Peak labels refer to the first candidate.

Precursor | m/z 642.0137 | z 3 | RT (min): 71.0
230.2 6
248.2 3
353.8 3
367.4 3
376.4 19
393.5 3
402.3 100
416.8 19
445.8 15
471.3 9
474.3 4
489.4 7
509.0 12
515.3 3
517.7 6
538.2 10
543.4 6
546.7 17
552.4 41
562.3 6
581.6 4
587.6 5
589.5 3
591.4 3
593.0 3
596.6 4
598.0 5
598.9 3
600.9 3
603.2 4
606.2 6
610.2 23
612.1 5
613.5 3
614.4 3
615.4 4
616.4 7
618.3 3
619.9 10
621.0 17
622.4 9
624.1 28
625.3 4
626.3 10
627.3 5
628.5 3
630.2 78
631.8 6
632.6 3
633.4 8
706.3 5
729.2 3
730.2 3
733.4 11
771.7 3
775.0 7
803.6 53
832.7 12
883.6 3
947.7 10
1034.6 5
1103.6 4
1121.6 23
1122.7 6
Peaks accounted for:
| m/z | ion |
|---|---|
| 402.3 | y4++ |
| 803.6 | y4 |
| 552.4 | b8-H2O++ |
| 610.2 | b9++ |
| 1121.6 | b8 |
| 376.4 | y1 |
| 416.8 | b5++ |
| 546.7 | y2 or y7++ |
| 445.8 | y5++ |
| 509.0 | b7-H2O++ |
| 832.7 | b5 |
| 733.4 | b4 |
| 947.7 | b6 |
| 489.4 | y6++ |
| 775.0 | b11++ |
| 1122.7 | b8 M+1 |
| 1034.6 | b7 |
| 1103.6 | b8-H2O |
| 596.6 | y8++ |
ID: [+229.1629]-NFELVDSSPC[+57.0215]K[+42.0106]K[+229.1629] 0.99
Modified residues: a TMT 6/10/11-plex tag on the N-terminus, carbamidomethylation on C10, acetylation on K11 and a TMT 6/10/11-plex tag on K12 | Chemical formula: C79[13C]8H140N18[15N]2O26S | Monoisotopic mass: 1923.0177 Da | Precursor error: +0.8 ppm | Matched intensity: 54% | Protein match: Serine/threonine-protein kinase greatwall (MASTL, Q96GX5) | Species: Homo sapiens | Neutral mass: 1923.019 Da

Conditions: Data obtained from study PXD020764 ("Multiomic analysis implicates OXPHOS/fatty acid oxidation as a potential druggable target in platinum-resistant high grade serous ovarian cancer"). The biological source of the sample is Homo sapiens. The sample: material: cells; health: high grade serous ovarian cancer; extract: acetyl-lysine peptide enrichment (acetylome); multiplexed conditions: cell line pairs (platinum-sensitive and resistant), carboplatin 8 h, 24 h or vehicle, plus bridge channel. The digestion used trypsin. Instrument: Orbitrap Fusion; fragmentation: CID. MS2 resolution: low (0.5 m/z tolerance).